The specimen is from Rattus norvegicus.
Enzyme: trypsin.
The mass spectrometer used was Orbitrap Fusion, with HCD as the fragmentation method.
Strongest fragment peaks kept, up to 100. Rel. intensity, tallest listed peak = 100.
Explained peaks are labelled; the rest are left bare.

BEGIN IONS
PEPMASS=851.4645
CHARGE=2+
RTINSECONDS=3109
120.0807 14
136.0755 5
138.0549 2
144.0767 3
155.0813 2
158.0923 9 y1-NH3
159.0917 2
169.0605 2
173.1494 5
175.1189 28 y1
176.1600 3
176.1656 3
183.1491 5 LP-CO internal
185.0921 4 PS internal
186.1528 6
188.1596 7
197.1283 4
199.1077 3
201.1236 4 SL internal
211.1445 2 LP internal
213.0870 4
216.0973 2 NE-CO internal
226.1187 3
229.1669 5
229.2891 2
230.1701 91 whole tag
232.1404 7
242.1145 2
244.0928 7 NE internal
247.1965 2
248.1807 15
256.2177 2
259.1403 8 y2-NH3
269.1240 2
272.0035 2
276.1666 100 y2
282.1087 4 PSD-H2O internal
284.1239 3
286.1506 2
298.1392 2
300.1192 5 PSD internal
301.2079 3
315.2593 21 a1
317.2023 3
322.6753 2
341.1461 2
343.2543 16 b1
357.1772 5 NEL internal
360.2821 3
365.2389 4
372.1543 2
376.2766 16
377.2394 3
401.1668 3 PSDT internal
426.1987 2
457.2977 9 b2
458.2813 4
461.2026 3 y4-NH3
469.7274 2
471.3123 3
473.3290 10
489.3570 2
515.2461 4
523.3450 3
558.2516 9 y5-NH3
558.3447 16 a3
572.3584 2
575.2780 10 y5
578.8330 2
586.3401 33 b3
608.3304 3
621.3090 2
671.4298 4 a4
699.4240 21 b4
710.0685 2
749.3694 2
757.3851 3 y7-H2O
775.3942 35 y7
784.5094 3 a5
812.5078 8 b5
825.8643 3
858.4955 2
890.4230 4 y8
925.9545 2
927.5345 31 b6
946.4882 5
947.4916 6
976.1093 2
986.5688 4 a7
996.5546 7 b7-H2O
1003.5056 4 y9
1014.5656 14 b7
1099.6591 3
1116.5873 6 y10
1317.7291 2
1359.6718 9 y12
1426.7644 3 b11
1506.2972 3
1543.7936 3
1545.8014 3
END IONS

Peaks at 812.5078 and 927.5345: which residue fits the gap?
The spacing of 115.0267 matches aspartate (D), whose residue mass is 115.0269.

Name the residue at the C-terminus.
Arginine, symbol R.

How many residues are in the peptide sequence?
13 residues in total.

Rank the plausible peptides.
(+229.16)-INELLDSLPSDTR
ID confidence: 99%
Runners-up: none in contention